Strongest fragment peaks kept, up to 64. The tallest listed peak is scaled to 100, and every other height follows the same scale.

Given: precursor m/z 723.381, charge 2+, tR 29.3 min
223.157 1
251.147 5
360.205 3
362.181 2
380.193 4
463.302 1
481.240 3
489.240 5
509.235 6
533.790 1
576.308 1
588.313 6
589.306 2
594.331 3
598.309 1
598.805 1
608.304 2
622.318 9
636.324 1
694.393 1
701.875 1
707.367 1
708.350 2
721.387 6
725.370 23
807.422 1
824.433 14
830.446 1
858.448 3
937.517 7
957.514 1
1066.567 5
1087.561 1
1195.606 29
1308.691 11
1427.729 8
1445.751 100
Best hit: HLEEIVHVEQGR
Confidence: confident
Could also be: nothing close
Calculated mass: 1444.7423 Da
Intensity explained: 92%
Protein: AMP deaminase 2 (AMPD2, Q01433)
Position in protein: 387-398
Neutral mass: 1444.747 Da
Peak identities: 223.157: a2 | 251.147: b2 | 362.181: b3-H2O | 380.193: b3 | 481.240: a4 | 489.240: y4 | 509.235: b4 | 533.790: y9(2+) | 588.313: y5 | 589.306: y10-H2O(2+) | 598.309: y10(2+) | 598.805: b10-H2O(2+) | 622.318: b5 | 636.324: b11(2+) | 707.367: y6-H2O | 708.350: y6-NH3 | 721.387: b6 | 725.370: y6 | 824.433: y7 | 830.446: a7 | 858.448: b7 | 937.517: y8 | 957.514: b8 | 1066.567: y9 | 1195.606: y10 | 1308.691: y11 | 1445.751: parent

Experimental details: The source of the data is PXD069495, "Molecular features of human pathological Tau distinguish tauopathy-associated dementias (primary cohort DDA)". In terms of species, the sample is from Homo sapiens. The sample: material: cerebral cortex; clinical group: Alzheimer disease; extract: sarkosyl-insoluble fraction. Digested with trypsin. Instrument used: timsTOF Pro.